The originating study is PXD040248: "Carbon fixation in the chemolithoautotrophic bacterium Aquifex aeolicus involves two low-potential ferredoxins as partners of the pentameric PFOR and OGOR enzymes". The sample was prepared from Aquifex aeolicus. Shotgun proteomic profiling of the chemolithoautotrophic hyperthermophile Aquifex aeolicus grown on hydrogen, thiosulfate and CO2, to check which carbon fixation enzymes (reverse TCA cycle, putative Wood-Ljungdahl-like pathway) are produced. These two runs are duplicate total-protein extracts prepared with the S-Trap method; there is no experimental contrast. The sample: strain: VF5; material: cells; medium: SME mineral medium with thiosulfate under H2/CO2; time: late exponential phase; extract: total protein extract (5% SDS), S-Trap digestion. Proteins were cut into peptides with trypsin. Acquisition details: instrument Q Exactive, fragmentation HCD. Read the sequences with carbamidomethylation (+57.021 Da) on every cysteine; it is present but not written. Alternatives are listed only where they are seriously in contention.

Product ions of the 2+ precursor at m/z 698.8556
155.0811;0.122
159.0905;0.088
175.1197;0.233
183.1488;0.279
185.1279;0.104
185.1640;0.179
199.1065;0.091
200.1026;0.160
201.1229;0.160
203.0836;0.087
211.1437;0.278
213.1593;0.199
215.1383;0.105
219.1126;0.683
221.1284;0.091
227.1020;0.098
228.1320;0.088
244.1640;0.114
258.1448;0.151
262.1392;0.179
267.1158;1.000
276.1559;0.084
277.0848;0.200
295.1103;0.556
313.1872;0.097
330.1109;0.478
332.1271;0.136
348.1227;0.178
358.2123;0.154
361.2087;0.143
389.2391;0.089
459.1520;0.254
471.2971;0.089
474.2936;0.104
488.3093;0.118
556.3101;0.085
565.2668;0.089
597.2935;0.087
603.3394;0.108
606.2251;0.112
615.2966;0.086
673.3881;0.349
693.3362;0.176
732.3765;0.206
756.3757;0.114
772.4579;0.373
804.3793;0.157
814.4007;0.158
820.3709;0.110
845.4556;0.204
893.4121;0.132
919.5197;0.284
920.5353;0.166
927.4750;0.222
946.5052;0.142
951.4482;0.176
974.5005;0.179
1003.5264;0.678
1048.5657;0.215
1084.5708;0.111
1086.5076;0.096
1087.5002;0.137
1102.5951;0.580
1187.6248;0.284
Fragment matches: y2 +EK at 276.16, y3 +I at 389.24, y4 +V at 488.31, y5 +D at 603.34, y6 +E at 732.38, y7 +I at 845.46, y8 +T at 946.51, y9 +G at 1003.53, y10 +V at 1102.60, b2 +YM at 295.11, y2-H2O at 258.14, y10-H2O at 1084.57, a2 at 267.12
Suggested sequence: YMVGTIEDVIEK
Estimated probability: 99%
Modifications: none | Molecular formula: C62H101N13O21S | Calculated mass: 1395.6956 Da | Precursor mass error: +0.8 ppm | Intensity explained: 31% | Cleavages seen: 9 of 11 | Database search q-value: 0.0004 | Taxon: Aquifex aeolicus